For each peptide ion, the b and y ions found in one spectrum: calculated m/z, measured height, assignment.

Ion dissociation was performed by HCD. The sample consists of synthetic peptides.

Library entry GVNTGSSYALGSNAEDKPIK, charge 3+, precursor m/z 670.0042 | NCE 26
<peaks>
mz:136.07 | rel:27 | assignment:imm Y
mz:147.11 | rel:56 | assignment:y1
mz:157.10 | rel:589 | assignment:b2
mz:243.18 | rel:29 | assignment:y4^2
mz:260.20 | rel:8 | assignment:y2
mz:271.14 | rel:213 | assignment:b3
mz:300.69 | rel:3 | assignment:y5^2
mz:357.25 | rel:156 | assignment:y3
mz:365.21 | rel:4 | assignment:y6^2
mz:372.19 | rel:145 | assignment:b4
mz:400.73 | rel:13 | assignment:y7^2
mz:429.21 | rel:19 | assignment:b5
mz:457.75 | rel:24 | assignment:y8^2
mz:485.34 | rel:180 | assignment:y4
mz:501.27 | rel:32 | assignment:y9^2
mz:516.24 | rel:9 | assignment:b6
mz:529.78 | rel:109 | assignment:y10^2
mz:586.32 | rel:100 | assignment:y11^2
mz:600.37 | rel:38 | assignment:y5
mz:621.84 | rel:142 | assignment:y12^2
mz:703.37 | rel:117 | assignment:y13^2
mz:729.41 | rel:48 | assignment:y6
mz:746.89 | rel:182 | assignment:y14^2
mz:790.40 | rel:250 | assignment:y15^2
mz:800.45 | rel:45 | assignment:y7
mz:818.91 | rel:999 | assignment:y16^2
mz:837.37 | rel:4 | assignment:b9
mz:869.44 | rel:529 | assignment:y17^2
mz:914.49 | rel:47 | assignment:y8
mz:926.46 | rel:973 | assignment:y18^2
mz:931.45 | rel:3 | assignment:b19^2
mz:1001.53 | rel:49 | assignment:y9
mz:1058.55 | rel:211 | assignment:y10
mz:1171.63 | rel:77 | assignment:y11
mz:1242.67 | rel:50 | assignment:y12
mz:1405.73 | rel:18 | assignment:y13
mz:1492.76 | rel:8 | assignment:y14
mz:1636.82 | rel:3 | assignment:y16
</peaks>

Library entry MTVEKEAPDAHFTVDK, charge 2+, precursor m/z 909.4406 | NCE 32
<peaks>
mz:147.11 | rel:113 | assignment:y1
mz:233.10 | rel:477 | assignment:b2
mz:262.14 | rel:316 | assignment:y2
mz:332.16 | rel:162 | assignment:b3
mz:361.21 | rel:163 | assignment:y3
mz:461.21 | rel:385 | assignment:b4
mz:462.26 | rel:364 | assignment:y4
mz:550.77 | rel:36 | assignment:y10^2
mz:589.30 | rel:112 | assignment:b5
mz:605.28 | rel:148 | assignment:b11^2
mz:609.32 | rel:326 | assignment:y5
mz:615.29 | rel:33 | assignment:y11^2
mz:678.82 | rel:78 | assignment:b12^2
mz:679.34 | rel:279 | assignment:y12^2
mz:718.34 | rel:441 | assignment:b6
mz:729.34 | rel:135 | assignment:b13^2
mz:743.86 | rel:198 | assignment:y13^2
mz:746.38 | rel:209 | assignment:y6
mz:778.87 | rel:63 | assignment:b14^2
mz:789.38 | rel:474 | assignment:b7
mz:793.40 | rel:175 | assignment:y14^2
mz:817.42 | rel:428 | assignment:y7
mz:836.39 | rel:203 | assignment:b15^2
mz:843.92 | rel:108 | assignment:y15^2
mz:886.43 | rel:23 | assignment:b8
mz:932.45 | rel:65 | assignment:y8
mz:1001.46 | rel:110 | assignment:b9
mz:1029.50 | rel:999 | assignment:y9
mz:1072.50 | rel:93 | assignment:b10
mz:1100.54 | rel:670 | assignment:y10
mz:1209.56 | rel:111 | assignment:b11
mz:1229.58 | rel:616 | assignment:y11
mz:1356.63 | rel:85 | assignment:b12
mz:1357.67 | rel:340 | assignment:y12
mz:1457.67 | rel:35 | assignment:b13
mz:1486.72 | rel:175 | assignment:y13
mz:1556.74 | rel:47 | assignment:b14
mz:1585.79 | rel:28 | assignment:y14
mz:1671.77 | rel:26 | assignment:b15
</peaks>

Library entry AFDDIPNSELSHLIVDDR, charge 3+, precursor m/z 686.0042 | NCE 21
<peaks>
mz:175.12 | rel:110 | assignment:y1
mz:219.11 | rel:114 | assignment:b2
mz:290.15 | rel:49 | assignment:y2
mz:334.14 | rel:36 | assignment:b3
mz:449.17 | rel:134 | assignment:b4
mz:562.25 | rel:139 | assignment:b5
mz:617.33 | rel:17 | assignment:y5
mz:642.33 | rel:20 | assignment:y11^2
mz:663.80 | rel:17 | assignment:b12^2
mz:699.35 | rel:22 | assignment:y12^2
mz:747.88 | rel:999 | assignment:y13^2
mz:804.42 | rel:53 | assignment:y14^2
mz:861.94 | rel:108 | assignment:y15^2
mz:919.45 | rel:364 | assignment:y16^2
</peaks>

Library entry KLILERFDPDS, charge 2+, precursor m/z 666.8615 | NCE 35
<peaks>
mz:106.05 | rel:36 | assignment:y1
mz:221.08 | rel:48 | assignment:y2
mz:242.19 | rel:343 | assignment:b2
mz:318.13 | rel:731 | assignment:y3
mz:355.27 | rel:268 | assignment:b3
mz:433.16 | rel:50 | assignment:y4
mz:450.79 | rel:15 | assignment:b7^2
mz:468.35 | rel:96 | assignment:b4
mz:508.30 | rel:297 | assignment:b8^2
mz:556.83 | rel:20 | assignment:b9^2
mz:580.22 | rel:11 | assignment:y5
mz:597.40 | rel:24 | assignment:b5
mz:614.34 | rel:184 | assignment:b10^2
mz:736.33 | rel:151 | assignment:y6
mz:753.50 | rel:54 | assignment:b6
mz:865.37 | rel:274 | assignment:y7
mz:900.57 | rel:35 | assignment:b7
mz:978.45 | rel:689 | assignment:y8
mz:1015.59 | rel:539 | assignment:b8
mz:1091.54 | rel:999 | assignment:y9
mz:1204.62 | rel:458 | assignment:y10
mz:1227.67 | rel:14 | assignment:b10
</peaks>

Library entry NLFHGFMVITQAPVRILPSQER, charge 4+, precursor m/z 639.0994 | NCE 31
<peaks>
mz:175.12 | rel:71 | assignment:y1
mz:228.13 | rel:57 | assignment:b2
mz:473.73 | rel:38 | assignment:b8^2
mz:498.95 | rel:14 | assignment:y13^3
mz:512.26 | rel:28 | assignment:b4
mz:530.28 | rel:20 | assignment:b9^2
mz:580.80 | rel:56 | assignment:b10^2
mz:597.85 | rel:376 | assignment:y10^2
mz:616.30 | rel:178 | assignment:y5
mz:633.37 | rel:370 | assignment:y11^2
mz:697.40 | rel:429 | assignment:y12^2
mz:716.35 | rel:81 | assignment:b6
mz:729.39 | rel:17 | assignment:y6
mz:747.92 | rel:999 | assignment:y13^2
mz:776.09 | rel:32 | assignment:y20^3
mz:804.47 | rel:402 | assignment:y14^2
mz:847.39 | rel:236 | assignment:b7
mz:854.00 | rel:96 | assignment:y15^2
mz:856.46 | rel:28 | assignment:b15^2
mz:913.00 | rel:35 | assignment:b16^2
mz:946.46 | rel:305 | assignment:b8
mz:1059.54 | rel:61 | assignment:b9
</peaks>

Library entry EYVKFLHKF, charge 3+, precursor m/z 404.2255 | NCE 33
<peaks>
mz:166.09 | rel:569 | assignment:y1
mz:216.12 | rel:161 | assignment:y3^2
mz:272.67 | rel:54 | assignment:y4^2
mz:293.11 | rel:59 | assignment:b2
mz:294.18 | rel:866 | assignment:y2
mz:346.20 | rel:45 | assignment:y5^2
mz:410.25 | rel:466 | assignment:y6^2
mz:431.24 | rel:999 | assignment:y3
mz:459.78 | rel:187 | assignment:y7^2
mz:523.30 | rel:116 | assignment:b8^2
mz:541.31 | rel:53 | assignment:y8^2
mz:544.32 | rel:460 | assignment:y4
mz:691.39 | rel:613 | assignment:y5
mz:819.49 | rel:284 | assignment:y6
</peaks>

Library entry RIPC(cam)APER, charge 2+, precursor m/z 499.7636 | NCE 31
<peaks>
mz:175.12 | rel:949 | assignment:y1
mz:264.14 | rel:19 | assignment:b4^2
mz:270.19 | rel:289 | assignment:b2
mz:299.66 | rel:35 | assignment:b5^2
mz:348.19 | rel:37 | assignment:b6^2
mz:365.17 | rel:331 | assignment:y6^2
mz:401.21 | rel:86 | assignment:y3
mz:472.25 | rel:75 | assignment:y4
mz:527.28 | rel:136 | assignment:b4
mz:598.31 | rel:582 | assignment:b5
mz:632.28 | rel:64 | assignment:y5
mz:729.33 | rel:999 | assignment:y6
mz:824.41 | rel:789 | assignment:b7
mz:842.42 | rel:515 | assignment:y7
</peaks>